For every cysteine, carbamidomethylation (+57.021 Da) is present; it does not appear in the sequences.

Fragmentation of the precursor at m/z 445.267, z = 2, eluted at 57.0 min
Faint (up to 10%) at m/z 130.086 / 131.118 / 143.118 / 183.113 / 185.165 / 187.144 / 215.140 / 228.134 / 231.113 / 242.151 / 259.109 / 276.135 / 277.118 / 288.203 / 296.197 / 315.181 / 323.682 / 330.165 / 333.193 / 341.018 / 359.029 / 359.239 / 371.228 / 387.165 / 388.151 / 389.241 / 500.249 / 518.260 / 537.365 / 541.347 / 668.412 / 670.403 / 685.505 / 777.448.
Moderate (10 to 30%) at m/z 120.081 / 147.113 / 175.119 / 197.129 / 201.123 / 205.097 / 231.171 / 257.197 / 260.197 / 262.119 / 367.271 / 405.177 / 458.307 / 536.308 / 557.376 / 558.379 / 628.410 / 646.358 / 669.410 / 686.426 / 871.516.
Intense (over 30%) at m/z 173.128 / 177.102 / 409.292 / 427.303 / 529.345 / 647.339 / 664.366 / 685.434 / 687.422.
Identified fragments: 529.35 is y5; 685.43 is y7; 177.10 is a2; 120.08 is Imm-F; 175.12 is y1; 262.12 is b3; 628.41 is y6; 205.10 is b2; 458.31 is y4; 228.13 is internal GVA; 359.24 is y3; 668.41 is y7-NH3
Interpretation: GFGVAVIAR [0.99]
Formula: C41H68N12O10; Cleavages seen: 6 of 8; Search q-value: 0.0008; Precursor neutral mass: 888.519 Da; Order not shown by the fragments: G1-F2, I7-A8

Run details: The proteins underwent trypsin digestion. Recorded on Orbitrap Exploris 480.